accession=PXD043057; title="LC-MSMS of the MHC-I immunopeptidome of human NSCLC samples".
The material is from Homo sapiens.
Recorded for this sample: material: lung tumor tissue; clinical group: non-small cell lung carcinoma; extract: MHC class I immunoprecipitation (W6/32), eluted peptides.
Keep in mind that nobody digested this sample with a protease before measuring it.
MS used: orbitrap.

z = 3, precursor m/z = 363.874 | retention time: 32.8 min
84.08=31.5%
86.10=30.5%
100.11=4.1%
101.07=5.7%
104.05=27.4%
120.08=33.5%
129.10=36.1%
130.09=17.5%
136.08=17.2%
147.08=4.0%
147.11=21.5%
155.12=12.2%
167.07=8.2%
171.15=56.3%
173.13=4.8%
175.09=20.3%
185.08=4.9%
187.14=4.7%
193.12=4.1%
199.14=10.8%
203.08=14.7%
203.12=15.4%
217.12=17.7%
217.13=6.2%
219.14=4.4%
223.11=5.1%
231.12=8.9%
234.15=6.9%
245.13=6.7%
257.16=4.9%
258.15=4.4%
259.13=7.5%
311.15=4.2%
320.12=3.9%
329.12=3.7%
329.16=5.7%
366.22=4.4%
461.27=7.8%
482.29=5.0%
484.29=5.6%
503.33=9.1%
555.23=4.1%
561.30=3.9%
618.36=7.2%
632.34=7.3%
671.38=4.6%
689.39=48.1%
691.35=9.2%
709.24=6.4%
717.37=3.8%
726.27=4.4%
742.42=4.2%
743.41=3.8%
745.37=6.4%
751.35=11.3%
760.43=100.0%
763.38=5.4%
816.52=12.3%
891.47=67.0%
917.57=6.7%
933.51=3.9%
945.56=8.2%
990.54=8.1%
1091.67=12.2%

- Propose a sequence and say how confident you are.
  VVMAADRSLK
Est. probability: 0.99

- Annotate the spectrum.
  - y7, 760.43
- y8, 891.47
- a2, 171.15
- y6, 689.39
- y1-H2O, 129.10
- immonium K-NH3, 84.08
- immonium L/I, 86.10
- immonium M, 104.05
- y1, 147.11
- MA-CO internal, 175.09
- y1-NH3, 130.09
- VM-CO internal, 203.12
- MA internal, 203.08
- b2, 199.14
- y4, 503.33
- VM internal, 231.12
- y9, 990.54
- y5, 618.36
- y6-H2O, 671.38
- y7-H2O, 742.42
- y7-NH3, 743.41

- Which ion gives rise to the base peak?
  Peak at m/z 760.43, assigned y7: the last 7 residues (AADRSLK), charge 1+.

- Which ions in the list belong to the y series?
  y1, y4, y5, y6, y7, y8 and y9.